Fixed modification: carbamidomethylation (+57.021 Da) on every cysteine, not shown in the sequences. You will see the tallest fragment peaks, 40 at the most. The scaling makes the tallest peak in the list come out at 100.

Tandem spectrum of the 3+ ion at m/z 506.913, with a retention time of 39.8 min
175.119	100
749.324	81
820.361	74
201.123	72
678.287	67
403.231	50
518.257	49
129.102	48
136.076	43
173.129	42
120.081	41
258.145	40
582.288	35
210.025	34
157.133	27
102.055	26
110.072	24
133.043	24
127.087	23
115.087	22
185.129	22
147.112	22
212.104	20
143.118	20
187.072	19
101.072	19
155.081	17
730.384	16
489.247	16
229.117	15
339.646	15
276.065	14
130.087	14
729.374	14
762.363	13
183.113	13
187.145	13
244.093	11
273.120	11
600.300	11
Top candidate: LAGEGATVAACDLDR (99%)
PTMs: only the fixed ones | Formula: C61H103N19O24S | Matched intensity: 63% | Bonds covered: 8 of 14 | Protein match: (3R)-3-hydroxyacyl-CoA dehydrogenase (HSD17B8, Q92506) | Location: 31-45
Fragment ions: 102.055 immonium E, 133.043 immonium C(cam), 157.133 a2, 173.129 internal-TV-CO, 175.119 y1, 183.113 internal-TV-H2O, 185.129 b2, 187.072 internal-GE, 201.123 internal-TV, 229.117 internal-DL, 244.093 internal-GEG, 273.120 y2-NH3, 276.065 internal-CD, 339.646 y5^2, 403.231 y3, 518.257 y4, 582.288 b7-H2O, 600.300 b7, 678.287 y5, 749.324 y6, 820.361 y7

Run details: Biological source: Homo sapiens. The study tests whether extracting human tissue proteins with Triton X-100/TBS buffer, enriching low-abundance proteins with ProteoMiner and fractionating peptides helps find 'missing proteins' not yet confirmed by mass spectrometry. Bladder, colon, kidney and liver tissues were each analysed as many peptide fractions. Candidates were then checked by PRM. Experimental condition: material: liver tissue; method: LC-MS/MS, Q Exactive HF. Protease used: trypsin. How were the ions fragmented? By HCD.